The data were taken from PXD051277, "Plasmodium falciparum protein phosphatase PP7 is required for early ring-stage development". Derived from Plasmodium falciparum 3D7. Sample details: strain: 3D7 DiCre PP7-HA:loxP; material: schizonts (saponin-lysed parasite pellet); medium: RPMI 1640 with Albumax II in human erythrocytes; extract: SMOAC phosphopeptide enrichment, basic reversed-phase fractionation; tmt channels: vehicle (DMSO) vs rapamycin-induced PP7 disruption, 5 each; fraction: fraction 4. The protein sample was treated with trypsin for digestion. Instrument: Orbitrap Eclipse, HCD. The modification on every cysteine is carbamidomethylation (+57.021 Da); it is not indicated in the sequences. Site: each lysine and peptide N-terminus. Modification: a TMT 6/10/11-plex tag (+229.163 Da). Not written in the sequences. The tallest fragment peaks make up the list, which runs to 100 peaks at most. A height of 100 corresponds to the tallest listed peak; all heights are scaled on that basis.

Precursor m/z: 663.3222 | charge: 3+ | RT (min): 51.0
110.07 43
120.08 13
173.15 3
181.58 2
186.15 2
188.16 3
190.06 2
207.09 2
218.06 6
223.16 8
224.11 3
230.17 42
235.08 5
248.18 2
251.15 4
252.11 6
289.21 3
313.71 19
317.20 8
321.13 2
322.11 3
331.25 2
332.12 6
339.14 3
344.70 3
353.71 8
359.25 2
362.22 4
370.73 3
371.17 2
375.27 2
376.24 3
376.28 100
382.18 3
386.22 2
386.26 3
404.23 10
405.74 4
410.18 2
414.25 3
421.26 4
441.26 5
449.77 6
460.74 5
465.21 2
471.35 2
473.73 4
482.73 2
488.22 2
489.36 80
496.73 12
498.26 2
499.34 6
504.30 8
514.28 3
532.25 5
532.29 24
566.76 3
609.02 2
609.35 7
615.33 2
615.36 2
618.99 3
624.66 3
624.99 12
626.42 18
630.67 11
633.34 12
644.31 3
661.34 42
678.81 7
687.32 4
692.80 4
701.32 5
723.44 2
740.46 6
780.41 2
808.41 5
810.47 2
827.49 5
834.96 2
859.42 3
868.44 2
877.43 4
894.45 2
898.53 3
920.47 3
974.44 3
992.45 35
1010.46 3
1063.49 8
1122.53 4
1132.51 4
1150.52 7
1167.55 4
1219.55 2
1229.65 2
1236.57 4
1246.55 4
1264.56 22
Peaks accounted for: y1 376.28, y2 489.36, y3 626.42, y3++ 313.71, y4 740.46, y4++ 370.73, y5 827.49, y5++ 414.25, y6 898.53, y6++ 449.77, b1 317.20, b2 404.23, b3 532.29, b4 661.34, b5 808.41, y1-NH3 359.25, y2-H2O 471.35, y4-NH3 723.44, y4-NH3++ 362.22, y5-NH3 810.47, y5-NH3++ 405.74, y6-NH3++ 441.26, y9-H3PO4 1229.65, y9-H3PO4++ 615.33, b2-H2O 386.22, b3-H2O 514.28, b4-NH3 644.31, b6-H3PO4 877.43, b7-H3PO4 992.45, b8-H3PO4 1063.49, b9-H3PO4 1150.52, b10-H3PO4 1264.56, b11-H3PO4++ 701.32, a1 289.21, a2 376.24, a3 504.30, a4 633.34, a5 780.41, prec-H3PO4+++ 630.67, internal-HI-CO 223.16, internal-NH-CO 224.11, internal-HI 251.15, internal-NH 252.11, internal-SNH-H2O 321.13, internal-SNH 339.14, internal-ASNH 410.18, H immonium 110.07, F immonium 120.08, whole tag 230.17
Leading candidate: SSQEFS[Phospho]DASNHIK - confident, 99%
Monoisotopic mass: 1986.9454 Da | Precursor mass error: -0.3 ppm | Share of listed intensity explained: 76% | Bond coverage: 11 of 12 | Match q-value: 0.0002 | Protein: Multidrug resistance protein 2 (PF3D7_1447900, Q8IKZ6) | Residues: 971-983 | Neutral mass: 1986.945 Da